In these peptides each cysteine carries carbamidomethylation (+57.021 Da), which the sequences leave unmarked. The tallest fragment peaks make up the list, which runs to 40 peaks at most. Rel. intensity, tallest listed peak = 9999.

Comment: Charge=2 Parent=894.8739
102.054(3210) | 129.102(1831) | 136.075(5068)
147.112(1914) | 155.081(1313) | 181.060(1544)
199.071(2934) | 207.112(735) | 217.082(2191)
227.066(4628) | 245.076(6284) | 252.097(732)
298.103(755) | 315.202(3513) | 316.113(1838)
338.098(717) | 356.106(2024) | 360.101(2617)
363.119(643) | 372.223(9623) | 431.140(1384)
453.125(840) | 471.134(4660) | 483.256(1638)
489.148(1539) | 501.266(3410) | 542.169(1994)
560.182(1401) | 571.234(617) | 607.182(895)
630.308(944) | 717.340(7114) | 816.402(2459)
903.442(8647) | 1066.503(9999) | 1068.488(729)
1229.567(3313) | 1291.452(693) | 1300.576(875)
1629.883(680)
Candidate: EDEDAYYSVSEEGPAK
Assignment confidence: 99%
Modified residues: none; Chemical formula: C76H109N17O33; Bond coverage: 12 of 15; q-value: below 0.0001; Protein: Cadherin domain-containing protein (HMPREF9195_00103, A0AA87THL0); Protein positions: 174-189; Neutral mass: 1787.733 Da
Peak annotations: 1066.503 is y10 | 372.223 is y4 | 903.442 is y9 | 717.340 is y7 | 245.076 is b2 | 136.075 is imm(Y) | 471.134 is b4-18 | 227.066 is b2-18 | 315.202 is y3 | 501.266 is y5 | 1229.567 is y11 | 102.054 is a1 | 360.101 is internal DED | 816.402 is y8 | 217.082 is a2 | 356.106 is b3-18 | 542.169 is b5-18 | 147.112 is y1 | 316.113 is internal EDA | 129.102 is y1-18 | 483.256 is y5-18 | 489.148 is b4 | 560.182 is b5 | 431.140 is internal DEDA | 155.081 is internal GP | 630.308 is y6 | 298.103 is internal EDA-18

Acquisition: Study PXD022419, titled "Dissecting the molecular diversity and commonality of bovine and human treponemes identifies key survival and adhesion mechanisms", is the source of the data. The sample: material: cell pellet. Digestion protease: trypsin. The spectra were recorded on Q Exactive.